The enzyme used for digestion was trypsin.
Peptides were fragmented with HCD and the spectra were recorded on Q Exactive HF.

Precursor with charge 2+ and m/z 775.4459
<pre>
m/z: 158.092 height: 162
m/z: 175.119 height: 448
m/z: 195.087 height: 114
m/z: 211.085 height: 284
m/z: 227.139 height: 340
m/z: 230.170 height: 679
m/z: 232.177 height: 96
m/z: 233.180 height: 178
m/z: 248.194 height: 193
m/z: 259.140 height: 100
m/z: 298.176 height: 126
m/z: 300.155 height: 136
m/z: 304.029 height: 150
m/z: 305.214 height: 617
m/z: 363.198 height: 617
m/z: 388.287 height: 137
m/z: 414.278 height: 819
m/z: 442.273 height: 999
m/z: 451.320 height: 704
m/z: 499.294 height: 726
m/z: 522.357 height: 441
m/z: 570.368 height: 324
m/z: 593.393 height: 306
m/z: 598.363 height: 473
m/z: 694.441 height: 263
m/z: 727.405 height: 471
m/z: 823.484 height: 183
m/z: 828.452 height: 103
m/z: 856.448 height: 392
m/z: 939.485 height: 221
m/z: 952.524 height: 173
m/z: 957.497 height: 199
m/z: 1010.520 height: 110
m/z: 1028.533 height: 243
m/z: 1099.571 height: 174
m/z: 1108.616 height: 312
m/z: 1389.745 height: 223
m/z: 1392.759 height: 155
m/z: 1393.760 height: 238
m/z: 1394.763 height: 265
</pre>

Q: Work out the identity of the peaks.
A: 451.32 -> y1 | 522.36 -> y2 | 593.39 -> y3 | 694.44 -> y4 | 823.48 -> y5 | 952.52 -> y6 | 1108.62 -> y8 | 442.27 -> b1 | 499.29 -> b2 | 598.36 -> b3 | 727.41 -> b4 | 856.45 -> b5 | 957.50 -> b6 | 1028.53 -> b7 | 1099.57 -> b8 | 939.49 -> b6-H2O | 1010.52 -> b7-H2O | 414.28 -> a1 | 570.37 -> a3 | 828.45 -> a5 | 305.21 -> whole tag

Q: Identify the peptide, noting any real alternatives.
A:
1) [+304.2071]-HGVEETAAK[+304.2071] | high, 99%

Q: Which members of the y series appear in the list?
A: y1, y2, y3, y4, y5, y6 and y8.